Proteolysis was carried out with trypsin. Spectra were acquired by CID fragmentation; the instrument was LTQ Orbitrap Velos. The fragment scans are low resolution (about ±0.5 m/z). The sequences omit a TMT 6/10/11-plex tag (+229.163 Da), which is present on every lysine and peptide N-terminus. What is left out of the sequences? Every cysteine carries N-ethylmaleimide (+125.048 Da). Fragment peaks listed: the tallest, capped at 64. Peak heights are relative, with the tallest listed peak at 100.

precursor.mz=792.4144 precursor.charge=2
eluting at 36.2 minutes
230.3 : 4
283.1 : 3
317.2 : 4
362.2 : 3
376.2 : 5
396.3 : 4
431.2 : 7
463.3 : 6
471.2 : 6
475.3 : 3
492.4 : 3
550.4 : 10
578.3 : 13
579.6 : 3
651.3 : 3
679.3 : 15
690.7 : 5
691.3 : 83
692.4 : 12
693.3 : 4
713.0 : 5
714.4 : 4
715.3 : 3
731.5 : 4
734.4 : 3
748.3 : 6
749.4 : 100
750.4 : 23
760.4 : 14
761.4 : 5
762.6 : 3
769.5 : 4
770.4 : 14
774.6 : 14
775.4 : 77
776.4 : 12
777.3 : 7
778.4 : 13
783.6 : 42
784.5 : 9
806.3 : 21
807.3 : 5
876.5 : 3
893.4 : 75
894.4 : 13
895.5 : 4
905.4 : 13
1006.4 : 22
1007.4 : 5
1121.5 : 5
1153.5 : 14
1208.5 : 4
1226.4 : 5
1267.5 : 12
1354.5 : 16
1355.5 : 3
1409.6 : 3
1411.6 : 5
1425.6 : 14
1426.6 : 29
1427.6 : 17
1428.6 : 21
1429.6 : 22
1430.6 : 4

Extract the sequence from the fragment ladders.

Precursor record: m/z 792.4144 | charge 2+ | neutral mass 1582.814 Da.

y fragments, read from the C-terminus, starting with one water and one proton (19.018):
y1 376.2: +357.2 = K(+229.16)
y2 463.3: +87.1 = S
y3 691.3: +228.0 = C(+125.05)
y4 806.3: +115.0 = D
y5 905.4: +99.1 = V
y6 1006.4: +101.0 = T
y7 1153.5: +147.1 = F
y8 1267.5: +114.0 = N
Spacing between the final y ion and MH+: 316.3 = S with the terminal +229.16

Take a proton (1.007) as the start and read the b series from the N-terminus:
b1 317.2: +316.2 = S with the terminal +229.16
b2 431.2: +114.0 = N
b3 578.3: +147.1 = F
b4 679.3: +101.0 = T
b5 778.4: +99.1 = V
b6 893.4: +115.0 = D
b7 1121.5: +228.1 = C(+125.05)
b8 1208.5: +87.0 = S
Step from the last b ion to MH+ less water: 357.3 = K(+229.16)

Matched to SNFTVDCSK, 1582.807 Da calc.

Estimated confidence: firm
Assigned peaks:
| m/z | ion |
|---|---|
| 376.2 | y1 |
| 463.3 | y2 |
| 691.3 | y3 |
| 806.3 | y4 |
| 905.4 | y5 |
| 1006.4 | y6 |
| 1153.5 | y7 |
| 1267.5 | y8 |
| 317.2 | b1 |
| 431.2 | b2 |
| 578.3 | b3 |
| 679.3 | b4 |
| 778.4 | b5 |
| 893.4 | b6 |
| 1121.5 | b7 |
| 1208.5 | b8 |
| 760.4 | b5-H2O |
| 876.5 | b6-NH3 |
| 550.4 | a3 |
| 651.3 | a4 |
| 783.6 | precursor-H2O(2+) |
| 692.4 | y3 iso1 |
| 807.3 | y4 iso1 |
| 894.4 | b6 iso1 |
| 1007.4 | y6 iso1 |